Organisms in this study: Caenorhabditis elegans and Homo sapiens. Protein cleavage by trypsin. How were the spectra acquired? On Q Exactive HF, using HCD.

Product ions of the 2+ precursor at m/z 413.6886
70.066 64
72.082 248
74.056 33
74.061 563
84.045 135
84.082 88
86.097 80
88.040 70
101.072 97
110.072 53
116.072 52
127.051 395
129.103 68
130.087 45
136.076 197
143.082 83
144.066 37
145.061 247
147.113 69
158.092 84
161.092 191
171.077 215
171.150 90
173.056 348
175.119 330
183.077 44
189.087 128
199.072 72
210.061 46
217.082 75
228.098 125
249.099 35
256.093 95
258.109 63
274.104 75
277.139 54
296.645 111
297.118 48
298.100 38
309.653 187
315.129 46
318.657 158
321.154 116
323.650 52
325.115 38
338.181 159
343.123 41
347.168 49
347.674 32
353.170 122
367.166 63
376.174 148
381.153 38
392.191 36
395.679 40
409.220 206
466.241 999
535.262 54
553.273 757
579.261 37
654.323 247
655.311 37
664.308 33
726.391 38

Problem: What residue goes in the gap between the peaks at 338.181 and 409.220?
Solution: It works out to 71.039, which fits alanine (A) (residue mass 71.037).

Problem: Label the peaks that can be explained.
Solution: y4 = 466.24, y5 = 553.27, imm T = 74.06, b2 = 173.06, y1 = 175.12, a2 = 145.06, y6 = 654.32, TS-H2O internal = 171.08, y3 = 409.22, imm Y = 136.08, TS-CO internal = 161.09, y2 = 338.18, y6-H2O^2+ = 318.66, y7-H2O^2+ = 376.17, TS internal = 189.09, y2-NH3 = 321.15, b3-H2O = 256.09, y1-NH3 = 158.09, DT internal = 217.08, b3 = 274.10, DT-H2O internal = 199.07, imm D = 88.04, y5^2+ = 277.14, y5-H2O = 535.26, b4-H2O = 343.12, y3-NH3 = 392.19

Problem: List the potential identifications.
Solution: GDTSGAYR
Match probability: 99%

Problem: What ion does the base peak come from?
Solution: Assignment for m/z 466.241: y4, i.e. the last 4 residues (GAYR), charge 1+.

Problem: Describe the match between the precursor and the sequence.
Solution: The theoretical m/z is 413.6881, which gives an error of +1.2 ppm.

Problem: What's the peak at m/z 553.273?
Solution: The peak at m/z 553.273 is y5: the last 5 residues (SGAYR), charge 1+.

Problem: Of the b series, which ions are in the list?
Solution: b2 and b3.